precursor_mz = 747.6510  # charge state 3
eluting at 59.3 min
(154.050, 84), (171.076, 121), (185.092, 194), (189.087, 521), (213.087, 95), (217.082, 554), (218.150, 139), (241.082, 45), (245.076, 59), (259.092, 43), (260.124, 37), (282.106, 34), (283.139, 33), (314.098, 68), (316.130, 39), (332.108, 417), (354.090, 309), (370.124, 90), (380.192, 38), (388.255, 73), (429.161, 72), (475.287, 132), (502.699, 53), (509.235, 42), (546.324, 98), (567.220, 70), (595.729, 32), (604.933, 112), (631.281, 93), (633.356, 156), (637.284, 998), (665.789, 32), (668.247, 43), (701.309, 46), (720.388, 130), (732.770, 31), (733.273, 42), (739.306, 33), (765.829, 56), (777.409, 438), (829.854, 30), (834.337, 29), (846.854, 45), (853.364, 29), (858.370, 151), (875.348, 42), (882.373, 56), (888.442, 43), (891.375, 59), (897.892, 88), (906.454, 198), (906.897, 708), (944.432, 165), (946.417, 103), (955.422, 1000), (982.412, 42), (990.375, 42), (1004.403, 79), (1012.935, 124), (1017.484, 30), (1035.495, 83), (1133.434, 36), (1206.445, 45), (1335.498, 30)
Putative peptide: not identified

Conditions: The study's record names Homo sapiens and Mus musculus. Cleavage enzyme: trypsin. Recorded on Q Exactive.